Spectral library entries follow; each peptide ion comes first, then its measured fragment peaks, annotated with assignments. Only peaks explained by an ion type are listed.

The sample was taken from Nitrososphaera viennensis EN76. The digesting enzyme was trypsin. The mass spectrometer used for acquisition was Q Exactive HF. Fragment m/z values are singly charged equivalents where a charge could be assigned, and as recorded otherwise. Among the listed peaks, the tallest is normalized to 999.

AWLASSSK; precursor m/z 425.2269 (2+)
60.045 22 imm S
84.081 161 imm K-NH3
86.097 999 imm L/I
129.102 171 y1-H2O
130.086 75 y1-NH3
147.113 89 y1
159.092 237 imm W
230.129 176 a2
234.145 53 y2
258.124 231 b2
321.176 48 y3
408.209 82 y4
479.246 173 y5
592.330 347 y6
761.382 42 y7-NH3
Confidence: very high